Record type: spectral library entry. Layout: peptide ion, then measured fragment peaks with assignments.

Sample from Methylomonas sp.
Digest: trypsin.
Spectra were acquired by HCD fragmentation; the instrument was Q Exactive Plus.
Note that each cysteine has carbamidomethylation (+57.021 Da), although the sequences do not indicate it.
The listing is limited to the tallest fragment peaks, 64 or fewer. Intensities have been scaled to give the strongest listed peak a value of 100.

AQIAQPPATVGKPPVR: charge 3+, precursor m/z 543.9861
  101.071 ... 28% immonium Q
  110.072 ... 6%
  127.087 ... 6%
  129.066 ... 6%
  129.102 ... 31%
  130.086 ... 10%
  136.076 ... 100%
  141.102 ... 8% int PA-CO
  143.118 ... 26%
  147.113 ... 17%
  155.082 ... 6%
  166.050 ... 10%
  169.097 ... 7% int PA
  169.133 ... 5% int PV-CO
  171.113 ... 7%
  172.108 ... 5% a2
  175.119 ... 22% y1
  183.077 ... 31% b2-NH3
  185.128 ... 8% int IA
  193.097 ... 22%
  197.129 ... 5% int PV
  200.103 ... 81% b2
  208.108 ... 8%
  214.155 ... 41% int QI-CO
  241.081 ... 6%
  242.150 ... 12% int QI
  270.144 ... 7% int PAT
  274.187 ... 7% y2
  296.160 ... 5% b3-NH3
  303.202 ... 8%
  310.176 ... 32%
  313.187 ... 17% b3
  316.150 ... 6%
  322.671 ... 7%
  367.198 ... 5% b4-NH3
  416.247 ... 6%
  419.241 ... 7%
  425.203 ... 6%
  433.172 ... 11%
  459.762 ... 13%
  468.293 ... 25% y4
  511.312 ... 25% y10²⁺
  512.236 ... 22%
  547.274 ... 10%
  548.286 ... 5%
  550.834 ... 5% y11-H2O²⁺
  559.838 ... 95% y11²⁺
  614.864 ... 6% y12-H2O²⁺
  615.355 ... 8% y12-NH3²⁺
  617.325 ... 6%
  625.320 ... 17%
  644.334 ... 22%
  651.380 ... 6%
  653.410 ... 23% y6
  743.367 ... 6%
  746.363 ... 7%
  752.478 ... 9% y7
  831.480 ... 5%
  845.435 ... 15%
  853.525 ... 9% y8
  918.516 ... 19%
  924.563 ... 8% y9
  1021.616 ... 29% y10
  1118.671 ... 22% y11
ID confidence: confident